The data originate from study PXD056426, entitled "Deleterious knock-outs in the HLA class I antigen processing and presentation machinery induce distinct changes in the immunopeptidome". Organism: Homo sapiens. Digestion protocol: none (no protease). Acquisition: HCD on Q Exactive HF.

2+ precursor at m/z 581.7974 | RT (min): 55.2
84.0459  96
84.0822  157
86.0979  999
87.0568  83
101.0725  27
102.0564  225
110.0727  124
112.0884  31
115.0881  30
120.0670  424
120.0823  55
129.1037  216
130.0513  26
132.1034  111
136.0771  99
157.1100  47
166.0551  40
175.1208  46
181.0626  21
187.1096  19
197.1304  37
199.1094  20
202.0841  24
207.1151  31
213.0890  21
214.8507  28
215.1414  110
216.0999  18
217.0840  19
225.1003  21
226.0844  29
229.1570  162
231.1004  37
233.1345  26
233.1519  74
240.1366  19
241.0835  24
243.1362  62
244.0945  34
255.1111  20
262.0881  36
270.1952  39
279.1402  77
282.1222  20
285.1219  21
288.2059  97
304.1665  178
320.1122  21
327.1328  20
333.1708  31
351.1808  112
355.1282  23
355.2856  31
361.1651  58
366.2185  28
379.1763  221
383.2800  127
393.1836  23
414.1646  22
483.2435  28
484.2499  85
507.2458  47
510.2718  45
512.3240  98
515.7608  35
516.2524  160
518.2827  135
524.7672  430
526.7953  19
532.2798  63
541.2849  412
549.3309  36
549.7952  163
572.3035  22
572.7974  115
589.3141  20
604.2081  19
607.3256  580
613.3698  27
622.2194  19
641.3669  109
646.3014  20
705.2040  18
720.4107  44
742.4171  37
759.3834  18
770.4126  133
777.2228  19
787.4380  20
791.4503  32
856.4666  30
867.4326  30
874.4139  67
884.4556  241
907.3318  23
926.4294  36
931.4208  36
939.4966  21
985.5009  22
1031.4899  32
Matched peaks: 132.1034 is y1 +L; 279.1402 is y2 +M[Oxidation]; 393.1836 is y3 +N; 270.1952 is b2 +RL; 383.2800 is b3 +I; 512.3240 is b4 +E; 641.3669 is b5 +E; 770.4126 is b6 +E; 884.4556 is b7 +N; 1031.4899 is b8 +M[Oxidation]; 516.2524 is b8++; 215.1414 is y2-CH4SO; 867.4326 is b7-NH3; 507.2458 is b8-H2O++; 355.2856 is a3; 613.3698 is a5; 742.4171 is a6; 856.4666 is a7; 549.7952 is precursor-CH4SO++; 572.7974 is precursor-H2O++; 84.0459 is immonium E-H2O; 86.0979 is immonium L/I; 87.0568 is immonium N; 102.0564 is immonium E; 112.0884 is immonium R-NH3
Peptide call: RLIEEENM[Oxidation]L [0.99]
Precursor error: +8.8 ppm
Protein: Gamma-tubulin complex component 4 (TUBGCP4, Q9UGJ1)
Residues: 242-250
Precursor neutral mass: 1161.580 Da
Stretches of unproven order: R1-L2